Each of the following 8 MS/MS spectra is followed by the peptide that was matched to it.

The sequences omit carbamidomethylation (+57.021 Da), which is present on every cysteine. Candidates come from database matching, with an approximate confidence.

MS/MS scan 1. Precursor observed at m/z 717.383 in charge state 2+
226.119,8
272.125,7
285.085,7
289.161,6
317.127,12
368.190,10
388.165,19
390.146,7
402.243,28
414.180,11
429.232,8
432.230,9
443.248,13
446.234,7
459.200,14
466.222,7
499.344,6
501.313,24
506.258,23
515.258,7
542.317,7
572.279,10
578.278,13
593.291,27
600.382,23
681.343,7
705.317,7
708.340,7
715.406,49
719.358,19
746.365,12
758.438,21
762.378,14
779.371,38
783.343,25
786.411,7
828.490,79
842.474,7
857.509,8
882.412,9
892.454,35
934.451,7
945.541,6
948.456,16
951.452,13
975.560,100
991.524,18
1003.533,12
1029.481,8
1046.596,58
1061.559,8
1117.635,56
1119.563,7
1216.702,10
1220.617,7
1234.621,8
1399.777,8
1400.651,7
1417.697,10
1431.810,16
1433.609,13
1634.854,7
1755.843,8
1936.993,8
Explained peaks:
289.161,y3
402.243,y4
501.313,y5
600.382,y6
715.406,y7
828.490,y8
975.560,y9
1046.596,y10
1117.635,y11
1216.702,y12
317.127,b3
388.165,b4
459.200,b5
719.358,b7
Plausible peptides:
#1 GCVAAFLDVVIGGR	0.99
Molecular formula: C63H104N18O18S
Theoretical neutral mass: 1432.7497 Da
Share of listed intensity explained: 47%
Bond coverage: 10 of 13
Protein match: GTPase-activating protein and VPS9 domain-containing protein 1 (Gapvd1, Q6PAR5)

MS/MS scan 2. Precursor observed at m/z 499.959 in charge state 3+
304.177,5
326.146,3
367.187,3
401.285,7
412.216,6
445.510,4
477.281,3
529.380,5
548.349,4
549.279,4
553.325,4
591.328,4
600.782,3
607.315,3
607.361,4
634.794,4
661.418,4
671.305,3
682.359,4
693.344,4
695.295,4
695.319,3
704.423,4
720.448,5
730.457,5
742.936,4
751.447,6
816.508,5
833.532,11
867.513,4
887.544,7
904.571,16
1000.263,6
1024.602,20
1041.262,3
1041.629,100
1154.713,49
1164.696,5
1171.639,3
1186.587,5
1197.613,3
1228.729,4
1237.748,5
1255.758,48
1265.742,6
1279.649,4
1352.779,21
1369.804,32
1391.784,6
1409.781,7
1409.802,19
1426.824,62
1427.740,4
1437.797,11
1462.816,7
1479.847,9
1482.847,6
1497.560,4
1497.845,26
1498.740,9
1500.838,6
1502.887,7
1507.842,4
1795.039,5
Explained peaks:
607.361,y4
720.448,y5
833.532,y6
904.571,y7
1041.629,y8
1154.713,y9
1255.758,y10
1369.804,y11
1426.824,y12
816.508,y6-NH3
887.544,y7-NH3
1024.602,y8-NH3
1237.748,y10-H2O
1352.779,y11-NH3
1409.802,y12-NH3
326.146,b4-H2O
Plausible peptides:
#1 AGNTIHAILLYRR	0.99
Molecular formula: C67H112N22O17
Theoretical neutral mass: 1496.8576 Da
Share of listed intensity explained: 61%
Bond coverage: 9 of 12
Protein match: Carnitine O-palmitoyltransferase 1, liver isoform (Cpt1a, P97742)

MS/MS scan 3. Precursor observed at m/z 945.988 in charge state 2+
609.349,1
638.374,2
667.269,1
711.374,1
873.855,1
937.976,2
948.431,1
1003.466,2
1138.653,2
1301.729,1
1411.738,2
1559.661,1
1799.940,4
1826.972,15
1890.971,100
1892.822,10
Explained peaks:
638.374,y6
1138.653,y10
1301.729,y11
1003.466,b9
1890.971,p
Plausible peptides:
#1 M(+15.99)GAQSVYHLHIHVLGGR	0.90
Molecular formula: C83H131N27O22S
Theoretical neutral mass: 1889.9683 Da
Share of listed intensity explained: 73%
Bond coverage: 4 of 16
Protein match: Adenosine 5'-monophosphoramidase HINT2 (Hint2, Q9D0S9)

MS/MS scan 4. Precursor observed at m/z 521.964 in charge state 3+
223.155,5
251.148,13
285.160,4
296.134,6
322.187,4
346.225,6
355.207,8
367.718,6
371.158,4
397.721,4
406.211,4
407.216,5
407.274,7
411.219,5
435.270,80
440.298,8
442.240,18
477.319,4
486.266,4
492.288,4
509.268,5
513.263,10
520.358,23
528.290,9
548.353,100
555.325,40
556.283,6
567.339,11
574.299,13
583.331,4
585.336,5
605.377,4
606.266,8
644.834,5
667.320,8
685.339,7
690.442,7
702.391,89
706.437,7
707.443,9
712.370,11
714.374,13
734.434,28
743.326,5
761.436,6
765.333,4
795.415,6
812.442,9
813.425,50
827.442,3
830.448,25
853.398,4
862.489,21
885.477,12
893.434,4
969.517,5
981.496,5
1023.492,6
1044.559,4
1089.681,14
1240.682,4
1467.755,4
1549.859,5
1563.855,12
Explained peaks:
355.207,y3
442.240,y4
555.325,y5
702.391,y6
830.448,y7
251.148,b2
435.270,b4
548.353,b5
734.434,b6
367.718,b6++
862.489,b7
812.442,y7-H2O
813.425,y7-NH3
407.216,y7-NH3++
346.225,b3-H2O
223.155,a2
407.274,a4
520.358,a5
706.437,a6
296.134,internal SAH
Plausible peptides:
#1 HIIALWQFLSAHK	0.99
Molecular formula: C76H114N20O16
Theoretical neutral mass: 1562.8722 Da
Share of listed intensity explained: 66%
Bond coverage: 8 of 12

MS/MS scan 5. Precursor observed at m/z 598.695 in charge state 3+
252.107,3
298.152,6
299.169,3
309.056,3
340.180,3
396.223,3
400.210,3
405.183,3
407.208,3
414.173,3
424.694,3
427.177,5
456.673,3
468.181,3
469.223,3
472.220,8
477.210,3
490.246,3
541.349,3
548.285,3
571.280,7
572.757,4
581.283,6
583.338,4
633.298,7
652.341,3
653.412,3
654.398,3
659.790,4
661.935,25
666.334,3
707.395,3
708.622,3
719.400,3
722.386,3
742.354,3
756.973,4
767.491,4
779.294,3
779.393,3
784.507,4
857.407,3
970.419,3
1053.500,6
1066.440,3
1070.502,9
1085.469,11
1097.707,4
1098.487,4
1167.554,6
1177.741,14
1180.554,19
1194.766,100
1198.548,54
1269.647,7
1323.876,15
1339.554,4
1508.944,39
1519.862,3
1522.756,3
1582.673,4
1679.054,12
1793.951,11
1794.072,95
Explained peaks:
784.507,y6
1097.707,y9
1194.766,y10
661.935,y11++
1508.944,y12
541.349,y13+++
1679.054,y14
472.220,b4
654.398,y5-NH3
767.491,y6-NH3
1177.741,y10-NH3
653.412,y11-NH3++
340.180,b6-H2O++
1794.072,p
Plausible peptides:
#1 DGIWKPTLVILRINR	0.90
Molecular formula: C83H140N24O20
Theoretical neutral mass: 1793.0676 Da
Share of listed intensity explained: 53%
Bond coverage: 7 of 14

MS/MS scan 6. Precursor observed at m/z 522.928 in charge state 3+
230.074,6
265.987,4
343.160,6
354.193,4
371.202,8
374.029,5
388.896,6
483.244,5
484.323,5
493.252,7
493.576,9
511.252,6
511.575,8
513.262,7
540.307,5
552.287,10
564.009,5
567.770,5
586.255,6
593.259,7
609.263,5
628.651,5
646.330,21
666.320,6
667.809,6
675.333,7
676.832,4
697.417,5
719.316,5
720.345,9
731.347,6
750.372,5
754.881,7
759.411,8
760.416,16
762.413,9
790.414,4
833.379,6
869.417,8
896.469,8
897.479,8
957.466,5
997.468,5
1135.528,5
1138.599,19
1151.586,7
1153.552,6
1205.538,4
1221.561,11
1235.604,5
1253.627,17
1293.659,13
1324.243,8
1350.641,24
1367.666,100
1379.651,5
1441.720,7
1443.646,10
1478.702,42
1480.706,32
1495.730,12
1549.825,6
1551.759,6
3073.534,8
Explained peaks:
371.202,y3
646.330,y5
759.411,y6
896.469,y7
513.262,y8++
1138.599,y9
1253.627,y10
1367.666,y11
1495.730,y12
1235.604,y10-H2O
1350.641,y11-NH3
675.333,y11-H2O++
1478.702,y12-NH3
343.160,internal NDI
897.479,y7 iso1
Plausible peptides:
#1 AQNDIEHLFQHSK	0.99
Molecular formula: C68H103N21O22
Theoretical neutral mass: 1565.7587 Da
Share of listed intensity explained: 46%
Bond coverage: 9 of 12
Protein match: Protein CIP2A (Cip2a, Q8BWY9)

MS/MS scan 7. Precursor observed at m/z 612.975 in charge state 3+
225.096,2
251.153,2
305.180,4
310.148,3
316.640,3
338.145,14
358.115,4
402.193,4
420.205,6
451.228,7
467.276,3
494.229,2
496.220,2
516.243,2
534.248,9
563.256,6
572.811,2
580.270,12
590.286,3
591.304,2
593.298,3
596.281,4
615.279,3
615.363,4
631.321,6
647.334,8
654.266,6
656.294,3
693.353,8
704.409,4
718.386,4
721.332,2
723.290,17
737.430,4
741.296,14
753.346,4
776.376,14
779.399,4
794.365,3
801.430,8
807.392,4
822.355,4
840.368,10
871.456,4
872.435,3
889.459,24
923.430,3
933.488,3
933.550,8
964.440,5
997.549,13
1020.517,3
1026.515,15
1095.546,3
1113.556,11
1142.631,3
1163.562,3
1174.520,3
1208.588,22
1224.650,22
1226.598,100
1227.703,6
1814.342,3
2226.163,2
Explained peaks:
631.321,y5
801.430,y7
997.549,y9
251.153,b2
494.229,b5
654.266,b6
741.296,b7
840.368,b8
737.430,y7-CH4SO
933.550,y9-CH4SO
723.290,b7-H2O
822.355,b8-H2O
Plausible peptides:
#1 HLEGGCSVPVAVHTVM(+15.99)K	0.90
Molecular formula: C78H129N23O24S2
Theoretical neutral mass: 1835.9022 Da
Share of listed intensity explained: 19%
Bond coverage: 7 of 16
Protein match: Porphobilinogen deaminase (Hmbs, P22907)

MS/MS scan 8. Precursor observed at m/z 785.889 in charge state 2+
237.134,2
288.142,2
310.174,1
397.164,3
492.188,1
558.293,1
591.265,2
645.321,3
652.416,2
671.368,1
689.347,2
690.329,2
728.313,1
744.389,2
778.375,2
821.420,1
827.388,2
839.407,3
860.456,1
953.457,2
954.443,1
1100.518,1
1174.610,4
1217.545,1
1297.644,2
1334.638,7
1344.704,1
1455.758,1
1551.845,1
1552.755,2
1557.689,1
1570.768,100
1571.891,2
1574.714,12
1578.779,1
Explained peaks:
310.174,y2
558.293,y4
645.321,y5
744.389,y6
1174.610,y10
1334.638,y11
237.134,b2
397.164,b3
728.313,b6
827.388,b7
1570.768,p
Plausible peptides:
#1 HVCPYAVVSFTYK	0.90
Molecular formula: C74H107N17O19S
Theoretical neutral mass: 1569.7650 Da
Share of listed intensity explained: 73%
Bond coverage: 7 of 12
Protein match: Protein TASOR (Tasor, Q69ZR9)

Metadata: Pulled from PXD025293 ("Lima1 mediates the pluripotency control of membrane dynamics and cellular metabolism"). In terms of species, the sample is from Mus musculus. Proteolysis: trypsin. Instrument = timsTOF Pro. The software merged each recognised isotope cluster into one peak at charge 1.